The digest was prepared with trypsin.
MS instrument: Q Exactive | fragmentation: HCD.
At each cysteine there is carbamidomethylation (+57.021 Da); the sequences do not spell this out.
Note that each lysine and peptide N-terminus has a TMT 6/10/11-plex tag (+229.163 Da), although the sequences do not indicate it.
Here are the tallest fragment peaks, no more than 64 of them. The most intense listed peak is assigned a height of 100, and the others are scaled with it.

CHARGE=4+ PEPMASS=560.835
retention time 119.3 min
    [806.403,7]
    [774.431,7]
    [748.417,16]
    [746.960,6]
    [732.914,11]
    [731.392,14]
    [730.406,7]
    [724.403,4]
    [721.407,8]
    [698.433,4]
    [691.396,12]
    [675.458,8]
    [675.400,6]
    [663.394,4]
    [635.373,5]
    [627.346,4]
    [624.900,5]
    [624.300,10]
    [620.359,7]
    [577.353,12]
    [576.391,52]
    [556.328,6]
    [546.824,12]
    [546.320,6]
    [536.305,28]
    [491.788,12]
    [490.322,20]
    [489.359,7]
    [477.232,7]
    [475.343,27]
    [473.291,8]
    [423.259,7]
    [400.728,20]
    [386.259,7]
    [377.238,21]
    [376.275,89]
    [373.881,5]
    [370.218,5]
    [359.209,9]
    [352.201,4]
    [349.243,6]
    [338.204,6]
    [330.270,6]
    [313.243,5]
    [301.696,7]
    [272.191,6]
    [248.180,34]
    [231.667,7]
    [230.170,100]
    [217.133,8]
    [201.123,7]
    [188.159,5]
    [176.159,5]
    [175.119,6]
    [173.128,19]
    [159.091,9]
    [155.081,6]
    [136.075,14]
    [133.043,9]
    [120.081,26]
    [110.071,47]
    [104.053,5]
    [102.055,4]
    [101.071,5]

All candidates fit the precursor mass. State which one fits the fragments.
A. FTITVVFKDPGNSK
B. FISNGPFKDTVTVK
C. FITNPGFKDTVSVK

B, FISNGPFKDTVTVK. Compare the matched b and y ions: 3 for A, 14 for B and 4 for C.

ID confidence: 99%
Peak identities: 376.275 y1; 475.343 y2; 576.391 y3; 675.458 y4; 624.900 y7++; 698.433 y8++; 746.960 y9++; 377.238 b1; 490.322 b2; 577.353 b3; 691.396 b4; 748.417 b5; 675.400 b8++; 732.914 b9++; 730.406 b5-H2O; 731.392 b5-NH3; 724.403 b9-NH3++; 774.431 b10-H2O++; 349.243 a1; 556.328 p-H2O++++; 155.081 int(GP); 173.128 int(IS-CO); 201.123 int(IS); 473.291 int(KD); 620.359 int(FKD); 721.407 int(FKDT); 120.081 immonium F; 230.170 whole tag